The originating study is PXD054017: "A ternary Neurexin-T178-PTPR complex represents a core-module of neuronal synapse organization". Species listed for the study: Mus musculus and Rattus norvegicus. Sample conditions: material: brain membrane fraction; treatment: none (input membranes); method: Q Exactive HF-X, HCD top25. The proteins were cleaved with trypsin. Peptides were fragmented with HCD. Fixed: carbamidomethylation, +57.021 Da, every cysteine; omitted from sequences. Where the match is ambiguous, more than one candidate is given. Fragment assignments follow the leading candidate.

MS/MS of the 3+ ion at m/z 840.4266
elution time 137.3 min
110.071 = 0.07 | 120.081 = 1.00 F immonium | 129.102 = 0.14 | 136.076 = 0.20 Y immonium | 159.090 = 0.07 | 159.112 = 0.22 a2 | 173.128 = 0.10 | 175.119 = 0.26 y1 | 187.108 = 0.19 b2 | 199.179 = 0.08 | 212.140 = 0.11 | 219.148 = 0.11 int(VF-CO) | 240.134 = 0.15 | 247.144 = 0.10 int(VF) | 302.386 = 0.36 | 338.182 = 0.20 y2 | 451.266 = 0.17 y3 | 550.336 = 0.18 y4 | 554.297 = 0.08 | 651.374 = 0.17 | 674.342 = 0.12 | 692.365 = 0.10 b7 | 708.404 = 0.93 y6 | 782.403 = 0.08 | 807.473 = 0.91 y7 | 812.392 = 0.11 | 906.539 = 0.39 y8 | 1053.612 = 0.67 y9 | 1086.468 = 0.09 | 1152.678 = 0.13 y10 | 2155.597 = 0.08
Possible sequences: {"SVFSTGLAEADDSSVFVVGTVLYR": "99%"}
Calculated mass: 2518.2591 Da; Precursor error: -0.5 ppm; Explained intensity: 76%